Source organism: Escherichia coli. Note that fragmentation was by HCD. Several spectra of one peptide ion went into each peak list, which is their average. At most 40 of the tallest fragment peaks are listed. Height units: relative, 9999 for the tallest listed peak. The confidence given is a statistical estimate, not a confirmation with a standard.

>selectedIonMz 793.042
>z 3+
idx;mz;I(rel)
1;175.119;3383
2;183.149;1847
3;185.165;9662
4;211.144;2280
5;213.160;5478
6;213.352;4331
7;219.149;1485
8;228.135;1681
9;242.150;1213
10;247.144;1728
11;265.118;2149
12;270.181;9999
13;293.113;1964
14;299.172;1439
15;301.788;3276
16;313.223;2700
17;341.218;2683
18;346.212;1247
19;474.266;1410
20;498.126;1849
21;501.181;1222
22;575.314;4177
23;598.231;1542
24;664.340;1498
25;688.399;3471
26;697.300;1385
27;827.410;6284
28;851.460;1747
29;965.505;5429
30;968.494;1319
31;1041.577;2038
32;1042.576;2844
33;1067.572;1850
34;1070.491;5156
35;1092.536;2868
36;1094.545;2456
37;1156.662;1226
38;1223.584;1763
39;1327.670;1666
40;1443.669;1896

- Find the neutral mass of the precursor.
  Evaluating 3 × (m/z − 1.00728) gives 2376.104 Da.

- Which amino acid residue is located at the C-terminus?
  Arginine, written R.

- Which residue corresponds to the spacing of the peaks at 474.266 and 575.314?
  The step is 101.048; threonine (T) has residue mass 101.048 and matches it.

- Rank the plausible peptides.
  LVGAPPGY(ph)VGYEEGGYLTEAVR - 0.85 or LVGAPPGYVGY(ph)EEGGYLTEAVR - 0.10
The fragments leave the site open.

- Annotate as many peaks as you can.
  - b3, 270.181
- a2, 185.165
- b2, 213.160
- y9, 965.505
- y5, 575.314
- y6, 688.399
- y1, 175.119
- a4, 313.223
- b4, 341.218
- y10, 1094.545
- internal YE-CO, 265.118
- internal YE, 293.113
- y13, 1443.669
- y11, 1223.584
- y7, 851.460
- internal VGA, 228.135
- y4, 474.266

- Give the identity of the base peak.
  The peak at m/z 270.181 belongs to b3, i.e. the first 3 residues (LVG), charge 1+.

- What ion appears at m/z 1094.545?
  m/z 1094.545 is y10: the last 10 residues (EGGYLTEAVR), charge 1+.

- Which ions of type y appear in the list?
  y1, y4, y5, y6, y7, y9, y10, y11 and y13.

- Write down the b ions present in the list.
  b2, b3 and b4.